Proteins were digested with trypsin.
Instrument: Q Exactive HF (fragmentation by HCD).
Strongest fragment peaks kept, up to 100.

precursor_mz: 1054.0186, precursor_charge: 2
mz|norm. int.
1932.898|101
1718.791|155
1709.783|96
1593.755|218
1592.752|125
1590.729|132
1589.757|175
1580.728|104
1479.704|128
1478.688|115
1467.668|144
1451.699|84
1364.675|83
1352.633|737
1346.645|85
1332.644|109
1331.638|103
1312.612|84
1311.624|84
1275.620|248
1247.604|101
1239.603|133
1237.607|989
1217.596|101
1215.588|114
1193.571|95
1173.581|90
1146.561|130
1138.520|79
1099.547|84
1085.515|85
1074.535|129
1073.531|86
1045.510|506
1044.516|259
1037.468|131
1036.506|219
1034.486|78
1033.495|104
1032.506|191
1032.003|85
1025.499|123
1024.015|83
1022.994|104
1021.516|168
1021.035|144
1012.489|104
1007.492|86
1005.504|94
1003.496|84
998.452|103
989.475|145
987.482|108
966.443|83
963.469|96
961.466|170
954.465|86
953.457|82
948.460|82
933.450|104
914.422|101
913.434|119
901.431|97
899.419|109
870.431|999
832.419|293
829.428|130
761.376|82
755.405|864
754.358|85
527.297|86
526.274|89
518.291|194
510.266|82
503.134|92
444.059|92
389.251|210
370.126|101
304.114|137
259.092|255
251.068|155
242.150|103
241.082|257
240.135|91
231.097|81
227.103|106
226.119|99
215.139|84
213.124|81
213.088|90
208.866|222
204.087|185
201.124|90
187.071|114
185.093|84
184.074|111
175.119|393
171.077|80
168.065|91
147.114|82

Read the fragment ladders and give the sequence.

Taking the precursor at m/z 1054.0186 with its charge of 2+, we get a neutral mass of 2106.023 Da.

The y-ion series, read from the C-terminus, with a start of 19.018 (water plus a proton):
y1 175.119: +156.101 = R
y3 389.251: +214.132 = a gap that may be L/I + T (this step gives no order)
y4 518.291: +129.040 = E
y6 761.376: +243.085 = a gap that may be D + Q, or E + N, or G + W (this step gives no order)
y7 832.419: +71.043 = A
y8 961.466: +129.047 = E
y9 1074.535: +113.069 = L/I
y10 1237.607: +163.072 = Y
y11 1352.633: +115.026 = D
y12 1467.668: +115.035 = D
y14 1709.783: +242.115 = a gap that may be E + L/I, or N + Q (this step gives no order)
MH+ exceeds the last y ion by 397.25, corresponding to an unassigned stretch

b series, read from the N-terminus, starting from a proton (1.007):
b2 242.150: +241.143 = a gap that may be L/I + Q (this step gives no order)
b4 527.297: +285.147 = a gap that may be E + R, or V + W (this step gives no order)
b6 755.405: +228.108 = a gap that may be D + L/I, or E + V, or M + P (this step gives no order)
b7 870.431: +115.026 = D
b8 1033.495: +163.064 = Y
b9 1146.561: +113.066 = L/I
b10 1275.620: +129.059 = E
b11 1346.645: +71.025 = A
b ion 1718.791: +372.146 = tentatively W + W
Last b ion to MH+ minus water: 370.23 = an unassigned stretch

b 242.150 plus y 1709.783 differs from the neutral mass plus two protons by 156.10 = R
b 527.297 plus y 1709.783 differs from the neutral mass plus two protons by 129.04 = E
b 527.297 plus y 1467.668 differs from the neutral mass plus two protons by 113.07 = L/I

Sequence with mass gaps: {241.143}RELDDYLEA{243.085}E{214.132}R. Leu and Ile weigh the same, so both are written L.

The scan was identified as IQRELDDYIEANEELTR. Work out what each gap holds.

IQ weighs 241.143, for the gap of 241.143.
NE weighs 243.086, for the gap of 243.085.
LT weighs 214.132, for the gap of 214.132.
Its calculated mass is 2106.023 Da, and the precursor gives 2106.023.

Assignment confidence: 99%
Fragment matches: 175.12 -> y1+, 389.25 -> y3+, 518.29 -> y4+, 761.38 -> y6+, 832.42 -> y7+, 961.47 -> y8+, 1074.54 -> y9+, 1237.61 -> y10+, 1352.63 -> y11+, 1467.67 -> y12+, 1580.73 -> y13+, 1709.78 -> y14+, 933.45 -> y15++, 242.15 -> b2+, 527.30 -> b4+, 755.41 -> b6+, 870.43 -> b7+, 1033.50 -> b8+, 1146.56 -> b9+, 1275.62 -> b10+, 1346.65 -> b11+, 1589.76 -> b13+, 1718.79 -> b14+, 1932.90 -> b16+, 510.27 -> b4-NH3+, 1005.50 -> a8+, 1045.51 -> precursor-NH3++, 215.14 -> int LT, 231.10 -> int EE-CO, 241.08 -> int EE-H2O, 259.09 -> int EE